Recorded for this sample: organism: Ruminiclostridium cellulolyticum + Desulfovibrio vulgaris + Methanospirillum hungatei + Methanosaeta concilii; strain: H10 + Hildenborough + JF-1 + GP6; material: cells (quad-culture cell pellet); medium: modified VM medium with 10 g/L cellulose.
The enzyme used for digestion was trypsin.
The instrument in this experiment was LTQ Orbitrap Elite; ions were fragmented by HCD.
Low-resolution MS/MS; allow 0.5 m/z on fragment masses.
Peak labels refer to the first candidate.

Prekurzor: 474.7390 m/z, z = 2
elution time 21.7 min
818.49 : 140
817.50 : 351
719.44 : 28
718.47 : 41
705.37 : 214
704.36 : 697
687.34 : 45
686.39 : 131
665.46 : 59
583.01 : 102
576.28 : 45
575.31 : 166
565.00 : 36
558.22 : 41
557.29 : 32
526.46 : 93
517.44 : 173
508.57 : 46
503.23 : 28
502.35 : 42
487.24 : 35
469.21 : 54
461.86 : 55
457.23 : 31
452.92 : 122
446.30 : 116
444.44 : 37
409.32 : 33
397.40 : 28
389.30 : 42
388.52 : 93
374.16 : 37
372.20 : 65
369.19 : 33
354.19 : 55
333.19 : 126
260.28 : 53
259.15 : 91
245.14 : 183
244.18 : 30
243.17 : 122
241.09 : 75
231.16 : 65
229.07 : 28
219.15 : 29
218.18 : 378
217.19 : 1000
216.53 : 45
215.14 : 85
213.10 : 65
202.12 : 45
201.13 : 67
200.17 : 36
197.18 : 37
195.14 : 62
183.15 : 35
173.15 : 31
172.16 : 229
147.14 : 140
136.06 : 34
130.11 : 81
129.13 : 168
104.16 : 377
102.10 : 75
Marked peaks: 217.19 is a2; 704.36 is y6; 218.18 is y2; 817.50 is y7; 705.37 is y6 iso1; 245.14 is b2; 129.13 is y1-H2O; 575.31 is y5; 818.49 is y7 iso1; 147.14 is y1; 686.39 is y6-H2O; 333.19 is y3; 446.30 is y4; 201.13 is y2-NH3; 576.28 is y5 iso1; 374.16 is b3; 200.17 is y2-H2O; 557.29 is y5-H2O
Peptide candidates:
* MLEELDAK 99%
PTMs: none
Precursor error: +0.1 ppm
Explained intensity: 56%
Cleavages seen: 7 of 7
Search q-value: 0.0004
Source protein: Uncharacterized protein (Ccel_1518, B8I244)
Position in protein: 22-29
Neutral mass: 947.463 Da